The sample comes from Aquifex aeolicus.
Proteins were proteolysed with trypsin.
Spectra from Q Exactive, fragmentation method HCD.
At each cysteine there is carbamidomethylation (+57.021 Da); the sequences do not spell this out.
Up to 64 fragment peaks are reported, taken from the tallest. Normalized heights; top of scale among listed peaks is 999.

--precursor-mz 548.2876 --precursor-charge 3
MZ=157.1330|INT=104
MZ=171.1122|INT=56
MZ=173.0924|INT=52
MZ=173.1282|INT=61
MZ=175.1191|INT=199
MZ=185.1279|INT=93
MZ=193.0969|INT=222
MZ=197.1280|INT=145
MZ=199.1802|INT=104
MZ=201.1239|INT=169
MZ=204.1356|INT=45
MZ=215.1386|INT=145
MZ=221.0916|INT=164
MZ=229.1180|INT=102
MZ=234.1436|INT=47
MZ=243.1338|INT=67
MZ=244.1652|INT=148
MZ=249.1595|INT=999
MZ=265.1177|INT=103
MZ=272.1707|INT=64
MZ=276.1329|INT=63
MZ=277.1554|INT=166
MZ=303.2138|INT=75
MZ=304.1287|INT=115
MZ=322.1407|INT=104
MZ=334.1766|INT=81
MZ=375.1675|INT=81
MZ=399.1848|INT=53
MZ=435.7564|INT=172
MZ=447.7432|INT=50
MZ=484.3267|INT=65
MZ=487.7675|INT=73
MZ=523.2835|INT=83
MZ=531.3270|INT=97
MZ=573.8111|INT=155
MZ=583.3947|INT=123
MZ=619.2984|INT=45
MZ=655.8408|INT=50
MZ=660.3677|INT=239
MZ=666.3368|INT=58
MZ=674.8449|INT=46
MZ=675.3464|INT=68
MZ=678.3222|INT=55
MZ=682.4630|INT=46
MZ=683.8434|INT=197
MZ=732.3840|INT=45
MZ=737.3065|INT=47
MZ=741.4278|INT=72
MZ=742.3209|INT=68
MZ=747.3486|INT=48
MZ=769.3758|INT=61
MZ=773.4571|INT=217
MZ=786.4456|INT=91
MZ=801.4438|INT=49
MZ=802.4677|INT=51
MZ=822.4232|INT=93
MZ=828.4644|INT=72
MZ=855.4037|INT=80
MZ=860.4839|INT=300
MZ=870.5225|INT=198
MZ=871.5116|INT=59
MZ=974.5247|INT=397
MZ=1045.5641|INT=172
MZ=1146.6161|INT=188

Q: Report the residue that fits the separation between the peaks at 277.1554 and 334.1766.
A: Subtraction gives 57.0212, which matches the residue mass of glycine (G) (57.0215).

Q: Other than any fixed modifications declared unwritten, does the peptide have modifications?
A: No, none to report.

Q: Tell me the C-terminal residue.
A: Arginine, i.e. R.

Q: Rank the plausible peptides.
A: YIGYTANSLEEVKR - firm, 99%

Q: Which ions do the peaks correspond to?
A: 171.1122 = int(IG), 173.0924 = int(TA), 173.1282 = int(SL-CO), 175.1191 = y_1, 193.0969 = int(GY-CO), 201.1239 = int(SL), 215.1386 = int(LE-CO), 221.0916 = int(GY), 229.1180 = int(EV), 243.1338 = int(LE), 249.1595 = a_2, 265.1177 = int(YT), 277.1554 = b_2, 303.2138 = y_2, 304.1287 = int(GYT-H2O), 322.1407 = int(GYT), 334.1766 = b_3, 487.7675 = y_8++, 523.2835 = y_9++, 531.3270 = y_4, 573.8111 = y_10++, 660.3677 = y_5, 674.8449 = y_12-H2O++, 675.3464 = y_12-NH3++, 773.4571 = y_6, 860.4839 = y_7, 974.5247 = y_8, 1045.5641 = y_9, 1146.6161 = y_10

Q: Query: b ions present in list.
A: b2 and b3.